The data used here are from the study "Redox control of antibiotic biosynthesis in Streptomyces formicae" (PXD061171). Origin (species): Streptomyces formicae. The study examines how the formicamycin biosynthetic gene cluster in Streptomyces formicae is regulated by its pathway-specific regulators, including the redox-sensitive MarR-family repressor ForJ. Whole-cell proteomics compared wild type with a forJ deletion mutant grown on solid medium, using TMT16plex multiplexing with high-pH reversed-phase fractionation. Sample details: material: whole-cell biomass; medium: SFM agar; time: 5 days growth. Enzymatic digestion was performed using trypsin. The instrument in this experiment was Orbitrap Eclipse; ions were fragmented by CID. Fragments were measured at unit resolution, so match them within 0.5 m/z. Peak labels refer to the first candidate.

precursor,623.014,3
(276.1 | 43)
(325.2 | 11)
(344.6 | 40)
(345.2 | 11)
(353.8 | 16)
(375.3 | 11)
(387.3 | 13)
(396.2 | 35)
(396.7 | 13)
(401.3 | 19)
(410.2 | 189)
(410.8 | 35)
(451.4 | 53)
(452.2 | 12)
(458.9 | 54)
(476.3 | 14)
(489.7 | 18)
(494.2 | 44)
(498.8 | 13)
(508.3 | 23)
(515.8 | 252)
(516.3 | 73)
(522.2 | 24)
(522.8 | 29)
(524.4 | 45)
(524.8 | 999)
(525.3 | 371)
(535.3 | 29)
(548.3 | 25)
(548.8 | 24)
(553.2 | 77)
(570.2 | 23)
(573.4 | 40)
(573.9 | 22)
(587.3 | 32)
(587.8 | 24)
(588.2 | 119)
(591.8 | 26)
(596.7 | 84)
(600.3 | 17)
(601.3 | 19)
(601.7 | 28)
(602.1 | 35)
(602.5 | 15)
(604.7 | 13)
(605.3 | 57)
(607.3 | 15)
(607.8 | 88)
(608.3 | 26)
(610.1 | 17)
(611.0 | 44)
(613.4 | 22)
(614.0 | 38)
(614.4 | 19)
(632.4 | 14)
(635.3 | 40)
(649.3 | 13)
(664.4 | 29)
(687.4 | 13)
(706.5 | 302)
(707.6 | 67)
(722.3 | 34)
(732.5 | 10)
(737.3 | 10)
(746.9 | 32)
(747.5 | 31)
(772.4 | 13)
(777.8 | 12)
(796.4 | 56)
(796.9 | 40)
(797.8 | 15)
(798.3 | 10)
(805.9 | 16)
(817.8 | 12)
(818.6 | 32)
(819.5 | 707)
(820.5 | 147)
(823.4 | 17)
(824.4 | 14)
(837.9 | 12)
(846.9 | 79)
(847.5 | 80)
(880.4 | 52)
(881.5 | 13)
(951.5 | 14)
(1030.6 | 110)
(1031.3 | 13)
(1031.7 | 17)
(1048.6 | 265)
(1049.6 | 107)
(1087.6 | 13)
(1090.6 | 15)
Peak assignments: y2 +TR at 276.1; y4 +M[Oxidation]V at 522.2; y5 +L at 635.3; y6 +S at 722.3; y8 +GT at 880.4; y10 +PA at 1048.6; y10 2+ at 524.8; b5 at 706.5; b6 +I at 819.5; b6 2+ at 410.2; b9 2+ +PAG at 522.8; b13 2+ at 746.9; y10-H2O at 1030.6; y10-H2O 2+ at 515.8; b11-H2O 2+ at 607.8; b5 isotope at 707.6; b6 isotope at 820.5; y8 isotope at 881.5; y10 isotope at 1049.6
Rank 1: [TMTpro]-LSGSGIPAGTSLM[Oxidation]VTR - 99%
Formula: C73[13C]7H140N20[15N]2O26S; Calculated mass: 1866.0205 Da; Intensity explained: 59%; Bond coverage: 9 of 15; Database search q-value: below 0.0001; Protein match: Ig-like domain repeat protein (KY5_3740, A0A291QB17); Species: Streptomyces formicae; Measured neutral mass: 1866.020 Da